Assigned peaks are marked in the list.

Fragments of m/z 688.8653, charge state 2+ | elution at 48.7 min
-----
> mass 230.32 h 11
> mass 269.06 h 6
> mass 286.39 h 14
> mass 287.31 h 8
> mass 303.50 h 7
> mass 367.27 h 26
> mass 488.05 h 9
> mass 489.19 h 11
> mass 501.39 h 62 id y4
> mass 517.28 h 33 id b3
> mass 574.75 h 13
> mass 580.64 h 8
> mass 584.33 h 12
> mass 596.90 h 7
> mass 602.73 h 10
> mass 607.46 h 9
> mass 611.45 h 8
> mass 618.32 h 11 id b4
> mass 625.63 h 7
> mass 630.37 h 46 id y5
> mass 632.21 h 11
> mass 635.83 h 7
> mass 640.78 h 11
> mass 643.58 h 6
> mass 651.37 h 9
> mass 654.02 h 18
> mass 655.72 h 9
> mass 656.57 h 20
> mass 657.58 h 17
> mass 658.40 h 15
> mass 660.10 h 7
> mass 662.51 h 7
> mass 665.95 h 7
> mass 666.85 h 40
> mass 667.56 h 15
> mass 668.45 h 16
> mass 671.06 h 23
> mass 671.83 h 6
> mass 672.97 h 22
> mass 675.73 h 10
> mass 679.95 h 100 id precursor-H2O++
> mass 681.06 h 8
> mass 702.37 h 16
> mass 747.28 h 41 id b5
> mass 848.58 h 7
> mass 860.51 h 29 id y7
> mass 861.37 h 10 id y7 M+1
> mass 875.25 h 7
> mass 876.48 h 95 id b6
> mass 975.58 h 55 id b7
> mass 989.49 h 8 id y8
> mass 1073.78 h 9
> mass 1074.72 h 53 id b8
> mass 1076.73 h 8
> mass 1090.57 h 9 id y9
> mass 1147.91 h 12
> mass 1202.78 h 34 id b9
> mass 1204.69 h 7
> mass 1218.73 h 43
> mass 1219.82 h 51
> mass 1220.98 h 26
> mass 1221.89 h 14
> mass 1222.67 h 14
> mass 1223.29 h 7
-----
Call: [+229.1629]-GTETEEVVQR [0.99]
Chemical formula: C54[13C]4H98N15[15N]O22 | Theoretical neutral mass: 1375.7146 Da | Explained intensity: 47% | Bond coverage: 9 of 9 | From protein: guanylate kinase (PAPYR_2132, A0ABQ8USY2) | Location: 176-185 | Observed mass: 1375.716 Da | Residues the ladder does not order: none

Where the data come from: The sample was sourced from Paratrimastix pyriformis. The sample: material: cells; tmt channels: differential centrifugation subcellular fractions (LOPIT). Cleaved with trypsin. Precursors were fragmented using CID; instrument: Orbitrap Fusion. Fragment m/z values are accurate only to about 0.5.